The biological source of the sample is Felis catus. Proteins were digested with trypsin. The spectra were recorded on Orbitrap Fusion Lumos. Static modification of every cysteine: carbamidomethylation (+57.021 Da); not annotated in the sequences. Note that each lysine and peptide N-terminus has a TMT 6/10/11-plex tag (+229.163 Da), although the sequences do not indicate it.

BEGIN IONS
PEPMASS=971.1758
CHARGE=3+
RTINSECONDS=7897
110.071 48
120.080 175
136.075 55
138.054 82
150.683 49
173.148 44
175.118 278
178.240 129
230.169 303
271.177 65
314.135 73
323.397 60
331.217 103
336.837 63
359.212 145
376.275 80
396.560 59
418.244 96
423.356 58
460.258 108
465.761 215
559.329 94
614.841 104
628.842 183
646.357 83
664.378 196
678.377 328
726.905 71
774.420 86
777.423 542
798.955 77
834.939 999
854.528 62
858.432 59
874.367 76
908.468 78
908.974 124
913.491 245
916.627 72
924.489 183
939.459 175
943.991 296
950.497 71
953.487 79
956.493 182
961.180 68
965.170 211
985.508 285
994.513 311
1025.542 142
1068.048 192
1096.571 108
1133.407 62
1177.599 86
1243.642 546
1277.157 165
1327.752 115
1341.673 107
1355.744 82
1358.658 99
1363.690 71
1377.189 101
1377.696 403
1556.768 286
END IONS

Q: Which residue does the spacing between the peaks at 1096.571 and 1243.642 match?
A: Difference 147.071, in line with phenylalanine (F) (residue mass 147.068).

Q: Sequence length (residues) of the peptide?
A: A total of 25 residues.

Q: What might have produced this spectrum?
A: ETVSQRPGATVPTDFATFPSSAFLR
Match probability: 99%

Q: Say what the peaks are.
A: 175.12: y1; 777.42: y7; 924.49: y8; 1025.54: y9; 1096.57: y10; 1243.64: y11; 1358.66: y12; 1556.77: y14; 1277.16: y24 2+; 359.21: b1; 460.26: b2; 559.33: b3; 646.36: b4; 774.42: b5; 465.76: b6 2+; 628.84: b10 2+; 1355.74: b11; 678.38: b11 2+; 726.91: b12 2+; 834.94: b14 2+; 908.47: b15 2+; 943.99: b16 2+; 994.51: b17 2+; 1068.05: b18 2+; 271.18: y2-NH3; 418.24: y3-NH3; 913.49: b6-NH3; 985.51: b17-H2O 2+; 331.22: a1; 1327.75: a11; 965.17: p-H2O 3+; 314.14: PTD internal; 120.08: F immonium; 230.17: intact tag; 908.97: b15 2+ M+1

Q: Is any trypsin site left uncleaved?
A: Count: 0.

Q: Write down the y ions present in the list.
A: y1, y7, y8, y9, y10, y11, y12, y14 and y24.

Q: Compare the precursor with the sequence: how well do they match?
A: The computed m/z is 971.1766; the error is therefore -0.8 ppm.

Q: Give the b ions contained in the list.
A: b1, b2, b3, b4, b5, b6, b10, b11, b12, b14, b15, b16, b17 and b18.